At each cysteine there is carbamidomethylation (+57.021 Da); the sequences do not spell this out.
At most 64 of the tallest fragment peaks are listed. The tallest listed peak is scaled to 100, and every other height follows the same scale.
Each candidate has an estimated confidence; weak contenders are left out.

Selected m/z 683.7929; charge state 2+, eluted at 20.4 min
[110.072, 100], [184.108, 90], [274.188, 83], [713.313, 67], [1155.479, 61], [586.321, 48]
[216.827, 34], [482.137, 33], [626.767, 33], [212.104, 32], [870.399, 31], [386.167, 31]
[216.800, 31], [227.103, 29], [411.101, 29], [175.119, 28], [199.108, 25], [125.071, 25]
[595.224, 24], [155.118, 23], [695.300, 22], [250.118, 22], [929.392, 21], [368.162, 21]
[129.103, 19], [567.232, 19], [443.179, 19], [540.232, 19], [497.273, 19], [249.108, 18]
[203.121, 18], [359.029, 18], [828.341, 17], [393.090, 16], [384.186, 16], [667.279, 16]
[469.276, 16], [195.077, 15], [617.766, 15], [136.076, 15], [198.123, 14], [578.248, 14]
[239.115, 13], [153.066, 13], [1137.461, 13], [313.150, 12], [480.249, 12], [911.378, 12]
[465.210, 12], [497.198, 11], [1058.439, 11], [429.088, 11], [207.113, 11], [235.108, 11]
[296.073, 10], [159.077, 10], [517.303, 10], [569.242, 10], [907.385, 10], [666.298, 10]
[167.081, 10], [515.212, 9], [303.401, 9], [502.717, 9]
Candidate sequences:
1) NPPETDPTEHTE, confident, 99%
Modified residues: none; Monoisotopic mass: 1365.5685 Da; Precursor mass error: +2.0 ppm; Intensity explained: 50%; Cleavages seen: 9 of 11; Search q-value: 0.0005; Organism: Mus musculus; Neutral mass: 1365.571 Da; Peptide ends: one end was not made by the enzyme; Order taken from the database: P7-T8, T11-E12
Fragment annotation: {"110.072": "immonium H", "184.108": "a2", "195.077": "b2-NH3", "199.108": "internal PT", "212.104": "b2", "227.103": "internal PE", "239.115": "internal HT", "249.108": "y2", "368.162": "y3-H2O", "386.167": "y3", "443.179": "internal PETD", "465.210": "internal PTEH", "497.198": "y4-H2O", "515.212": "y4", "540.232": "internal PPETD", "569.242": "y10-H2O 2+", "578.248": "y10 2+", "617.766": "y11-H2O 2+", "626.767": "y11 2+", "695.300": "y6-H2O", "713.313": "y6", "828.341": "y7", "911.378": "y8-H2O", "929.392": "y8", "1058.439": "y9", "1137.461": "y10-H2O", "1155.479": "y10"}

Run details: The study covers Homo sapiens and Mus musculus. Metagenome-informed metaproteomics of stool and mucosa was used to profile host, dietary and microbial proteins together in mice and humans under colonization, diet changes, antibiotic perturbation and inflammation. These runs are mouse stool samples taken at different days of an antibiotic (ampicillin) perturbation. Digestion protease: trypsin. The fragmentation method was HCD.